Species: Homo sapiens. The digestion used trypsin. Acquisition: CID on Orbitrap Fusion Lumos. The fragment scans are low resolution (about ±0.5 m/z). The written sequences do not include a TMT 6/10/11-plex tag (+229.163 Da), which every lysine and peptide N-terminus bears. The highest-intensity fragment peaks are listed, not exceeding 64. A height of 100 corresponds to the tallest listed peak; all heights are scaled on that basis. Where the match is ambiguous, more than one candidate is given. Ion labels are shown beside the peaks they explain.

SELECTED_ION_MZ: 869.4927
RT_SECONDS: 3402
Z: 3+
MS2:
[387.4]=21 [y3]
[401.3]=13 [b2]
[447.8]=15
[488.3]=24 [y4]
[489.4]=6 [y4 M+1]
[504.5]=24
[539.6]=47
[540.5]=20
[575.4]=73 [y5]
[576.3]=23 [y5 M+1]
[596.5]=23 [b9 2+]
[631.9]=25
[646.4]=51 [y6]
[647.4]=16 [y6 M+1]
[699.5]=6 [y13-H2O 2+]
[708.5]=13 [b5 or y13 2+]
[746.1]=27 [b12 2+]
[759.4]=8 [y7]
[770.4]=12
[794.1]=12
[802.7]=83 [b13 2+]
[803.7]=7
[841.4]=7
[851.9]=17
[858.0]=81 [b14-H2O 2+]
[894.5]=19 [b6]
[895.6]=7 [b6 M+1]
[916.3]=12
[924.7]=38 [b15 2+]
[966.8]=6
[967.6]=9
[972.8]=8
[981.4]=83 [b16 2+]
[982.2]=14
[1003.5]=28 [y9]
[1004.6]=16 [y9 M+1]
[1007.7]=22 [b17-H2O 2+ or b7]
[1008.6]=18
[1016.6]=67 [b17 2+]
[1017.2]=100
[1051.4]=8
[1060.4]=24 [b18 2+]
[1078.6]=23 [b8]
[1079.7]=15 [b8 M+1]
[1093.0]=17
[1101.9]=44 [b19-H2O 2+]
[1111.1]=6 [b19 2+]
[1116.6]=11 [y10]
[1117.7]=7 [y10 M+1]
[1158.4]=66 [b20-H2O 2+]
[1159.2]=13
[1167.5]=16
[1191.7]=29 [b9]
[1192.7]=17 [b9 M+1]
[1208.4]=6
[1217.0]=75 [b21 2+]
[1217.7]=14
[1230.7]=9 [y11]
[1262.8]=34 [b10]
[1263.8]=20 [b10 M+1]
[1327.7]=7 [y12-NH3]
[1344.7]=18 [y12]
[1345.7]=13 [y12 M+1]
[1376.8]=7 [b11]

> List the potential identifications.
GNPPLWLALANNLEDIASTLVR
ID confidence: confident
Lower-ranked matches: n/a

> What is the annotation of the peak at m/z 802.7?
The m/z 802.7 peak is b13 2+, meaning the first 13 residues (GNPPLWLALANNL), charge 2+.

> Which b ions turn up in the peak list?
b2, b6, b8, b9, b10, b11, b12, b13, b15, b16, b17, b18, b19 and b21.

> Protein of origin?
Rabankyrin-5 (ANKFY1, Q9P2R3), residues 688 to 709.

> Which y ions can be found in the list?
y3, y4, y5, y6, y7, y9, y10, y11 and y12.